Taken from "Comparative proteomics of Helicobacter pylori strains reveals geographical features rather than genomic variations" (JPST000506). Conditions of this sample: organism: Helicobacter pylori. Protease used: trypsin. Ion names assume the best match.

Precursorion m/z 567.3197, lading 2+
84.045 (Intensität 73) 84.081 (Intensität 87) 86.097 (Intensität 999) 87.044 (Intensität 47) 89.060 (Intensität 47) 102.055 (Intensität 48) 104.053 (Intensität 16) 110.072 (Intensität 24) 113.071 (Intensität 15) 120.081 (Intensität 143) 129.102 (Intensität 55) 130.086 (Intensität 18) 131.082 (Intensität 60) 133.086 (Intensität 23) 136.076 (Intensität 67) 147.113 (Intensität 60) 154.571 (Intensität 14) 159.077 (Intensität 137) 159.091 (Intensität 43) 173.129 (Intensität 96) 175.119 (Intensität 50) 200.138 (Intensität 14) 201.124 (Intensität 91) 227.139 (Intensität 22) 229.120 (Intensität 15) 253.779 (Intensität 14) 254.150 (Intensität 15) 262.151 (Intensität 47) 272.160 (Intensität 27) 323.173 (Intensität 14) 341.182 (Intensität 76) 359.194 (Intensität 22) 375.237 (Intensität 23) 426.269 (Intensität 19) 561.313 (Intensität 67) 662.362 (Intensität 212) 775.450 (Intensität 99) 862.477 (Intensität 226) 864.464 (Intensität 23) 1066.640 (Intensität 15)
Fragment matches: y1 (175.119), y2 (262.151), y3 (375.237), y4 (561.313), y5 (662.362), y6 (775.450), y7 (862.477), b2 (159.077), b3 (272.160), b4 (359.194), y5-NH3++ (323.173), b3-H2O (254.150), b4-H2O (341.182), a2 (131.082), internal LS-CO (173.129), internal LS (201.124), Imm-L/I (86.097), Imm-W (159.091)
Best hit: TGLSITWLSR, probability 50%; alternatively TGISITWLSR, probability 50%
Mass alone cannot separate the I and L versions.
Observed mass: 1132.625 Da